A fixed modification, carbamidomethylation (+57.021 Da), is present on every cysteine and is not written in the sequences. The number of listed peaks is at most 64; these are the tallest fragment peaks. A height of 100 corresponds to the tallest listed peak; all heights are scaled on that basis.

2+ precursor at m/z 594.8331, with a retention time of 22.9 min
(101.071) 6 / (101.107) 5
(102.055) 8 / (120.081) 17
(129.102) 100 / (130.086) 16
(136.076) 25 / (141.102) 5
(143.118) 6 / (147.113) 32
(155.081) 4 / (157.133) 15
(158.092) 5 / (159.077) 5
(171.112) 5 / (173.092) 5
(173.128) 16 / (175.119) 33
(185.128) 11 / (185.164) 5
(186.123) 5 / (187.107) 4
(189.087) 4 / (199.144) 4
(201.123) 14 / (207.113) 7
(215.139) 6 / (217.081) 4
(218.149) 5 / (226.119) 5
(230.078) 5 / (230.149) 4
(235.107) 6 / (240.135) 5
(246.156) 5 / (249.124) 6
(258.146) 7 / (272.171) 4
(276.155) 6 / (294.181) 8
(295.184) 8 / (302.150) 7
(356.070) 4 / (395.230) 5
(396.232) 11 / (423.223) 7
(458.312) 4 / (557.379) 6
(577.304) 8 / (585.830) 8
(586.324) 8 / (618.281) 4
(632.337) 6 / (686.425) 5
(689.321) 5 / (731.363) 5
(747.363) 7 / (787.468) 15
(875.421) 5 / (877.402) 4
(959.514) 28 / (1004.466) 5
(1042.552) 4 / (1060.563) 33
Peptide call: KTGDTEVVLAR 99%
Modifications: none
Formula: C50H89N15O18
Calculated monoisotopic mass: 1187.6510 Da
Error: +0.5 ppm
Bonds covered: 8 of 10
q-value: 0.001
Precursor neutral mass: 1187.652 Da
Residues whose order the peaks leave open: G3-D4, V8-L9
Annotated peaks: 101.11 (a1) | 102.06 (imm. E) | 158.09 (y1-NH3) | 175.12 (y1) | 230.15 (b2) | 246.16 (y2) | 458.31 (y4) | 557.38 (y5) | 585.83 (precursor-H2O++) | 586.32 (precursor-NH3++) | 686.43 (y6) | 731.36 (b7) | 787.47 (y7) | 959.51 (y9) | 1042.55 (y10-H2O) | 1060.56 (y10)

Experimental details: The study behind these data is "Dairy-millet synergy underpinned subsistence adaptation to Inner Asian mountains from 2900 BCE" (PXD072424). Recorded for this sample: organism: Homo sapiens; material: dental calculus; extract: EDTA demineralization, FASP tryptic digest. For digestion, trypsin was used. MS instrument: Q Exactive HF.